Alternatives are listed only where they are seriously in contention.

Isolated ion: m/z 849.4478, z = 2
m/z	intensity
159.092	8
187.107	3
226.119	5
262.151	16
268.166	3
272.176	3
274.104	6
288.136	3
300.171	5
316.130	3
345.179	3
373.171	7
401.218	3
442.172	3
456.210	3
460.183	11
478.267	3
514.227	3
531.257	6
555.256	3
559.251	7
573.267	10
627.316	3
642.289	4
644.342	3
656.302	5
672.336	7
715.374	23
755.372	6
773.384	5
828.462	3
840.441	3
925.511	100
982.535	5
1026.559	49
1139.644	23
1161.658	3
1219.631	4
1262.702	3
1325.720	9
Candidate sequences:
  VSGEWLTPLPAGLDSR (prob. 99%)
Elemental formula: C76H120N20O24; Monoisotopic mass: 1696.8784 Da; Precursor error: +1.5 ppm; Cleavages seen: 8 of 15; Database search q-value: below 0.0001; Measured neutral mass: 1696.881 Da; Order not fixed by the main ion series: V1-S2, G3-E4, P10-D14, S15-R16
Fragment assignments: y2 at 262.151, y7 at 715.374, y8 at 828.462, y9 at 925.511, y10 at 1026.559, y11 at 1139.644, y12 at 1325.720, b2 at 187.107, b4 at 373.171, b5 at 559.251, b6 at 672.336, b7 at 773.384, b3-H2O at 226.119, b7-H2O at 755.372, a4 at 345.179, a5 at 531.257, a6 at 644.342, precursor-H2O 2+ at 840.441, int. WL-CO at 272.176, int. SGE at 274.104, int. EW-CO at 288.136, int. WL at 300.171, int. EW at 316.130, int. WLT at 401.218, int. SGEW at 460.183, imm. W at 159.092

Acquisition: Sample species: Photorhabdus laumondii. Proteins were subjected to digestion with trypsin. The experiment used Q Exactive as its mass spectrometer.